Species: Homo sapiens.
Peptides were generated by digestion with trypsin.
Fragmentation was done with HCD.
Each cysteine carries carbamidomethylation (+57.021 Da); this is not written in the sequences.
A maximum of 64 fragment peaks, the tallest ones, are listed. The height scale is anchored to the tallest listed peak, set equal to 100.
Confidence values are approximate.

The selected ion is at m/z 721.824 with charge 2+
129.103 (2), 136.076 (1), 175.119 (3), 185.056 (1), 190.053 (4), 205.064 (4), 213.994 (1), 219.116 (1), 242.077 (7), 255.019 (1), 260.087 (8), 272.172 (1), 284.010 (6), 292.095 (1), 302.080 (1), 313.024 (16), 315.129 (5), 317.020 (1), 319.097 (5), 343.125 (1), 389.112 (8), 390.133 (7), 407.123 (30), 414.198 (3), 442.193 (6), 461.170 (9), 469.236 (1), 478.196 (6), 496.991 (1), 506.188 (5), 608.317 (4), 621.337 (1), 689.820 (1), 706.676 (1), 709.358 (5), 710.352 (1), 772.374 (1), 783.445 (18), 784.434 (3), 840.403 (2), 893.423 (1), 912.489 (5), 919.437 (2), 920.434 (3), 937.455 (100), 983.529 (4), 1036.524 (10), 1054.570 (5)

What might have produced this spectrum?
DSGM[+15.9949]VPMTGFTQR [0.99]

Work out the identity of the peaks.
y1	175.119
b2-18	185.056
internal GM[+15.9949]	205.064
b3-18	242.077
b3	260.087
internal SGM[+15.9949]	292.095
b4-64	343.125
b4-18	389.112
b4	407.123
b5-64	442.193
y8^2	469.236
a5	478.196
b5	506.188
y5	608.317
prec-64^2	689.820
y6	709.358
y7	840.403
y8-18	919.437
y8-17	920.434
y8	937.455
y9	1036.524

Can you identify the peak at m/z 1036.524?
Peak at m/z 1036.524, assigned y9: the last 9 residues (VPMTGFTQR), charge 1+.

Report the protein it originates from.
Muskelin (MKLN1, Q9UL63), residues 505 to 517.

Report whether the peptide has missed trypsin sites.
No site was missed.